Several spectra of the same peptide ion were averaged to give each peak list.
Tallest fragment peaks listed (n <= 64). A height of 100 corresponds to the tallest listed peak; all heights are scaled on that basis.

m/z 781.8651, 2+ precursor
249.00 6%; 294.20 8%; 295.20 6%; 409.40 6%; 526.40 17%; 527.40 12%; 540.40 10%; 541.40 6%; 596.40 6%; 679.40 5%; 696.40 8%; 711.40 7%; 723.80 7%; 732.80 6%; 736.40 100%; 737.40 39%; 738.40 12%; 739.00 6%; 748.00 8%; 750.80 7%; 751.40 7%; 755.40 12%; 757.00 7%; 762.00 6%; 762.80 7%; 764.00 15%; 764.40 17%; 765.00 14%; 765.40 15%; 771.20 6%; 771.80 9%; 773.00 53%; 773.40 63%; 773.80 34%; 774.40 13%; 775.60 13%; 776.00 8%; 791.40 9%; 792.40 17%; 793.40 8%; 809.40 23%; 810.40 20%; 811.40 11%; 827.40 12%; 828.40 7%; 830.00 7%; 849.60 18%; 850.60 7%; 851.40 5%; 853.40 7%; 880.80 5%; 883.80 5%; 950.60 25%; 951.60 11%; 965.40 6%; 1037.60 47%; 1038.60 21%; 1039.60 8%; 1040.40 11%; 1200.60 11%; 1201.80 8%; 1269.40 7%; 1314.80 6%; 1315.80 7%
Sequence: M[+15.9949]TNYSTLPVMDFK (confidence 0.50); or M[+15.9949]TNYSTIPVMDFK (confidence 0.50)
The I/L forms fit the peaks equally well.
Assignments for the leading candidate: 294.20 (y2) | 409.40 (y3) | 540.40 (y4) | 736.40 (y6) | 849.60 (y7) | 950.60 (y8) | 1037.60 (y9) | 1200.60 (y10) | 1314.80 (y11) | 526.40 (b4) | 827.40 (b7) | 596.40 (b5-NH3) | 696.40 (b6-H2O) | 809.40 (b7-H2O) | 773.00 (parent-H2O^2) | 737.40 (y6+i) | 828.40 (b7+i) | 850.60 (y7+i) | 951.60 (y8+i) | 1038.60 (y9+i)

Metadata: The biological source of the sample is Danio rerio. Dissociation method: CID. Fragment m/z values are accurate only to about 0.5.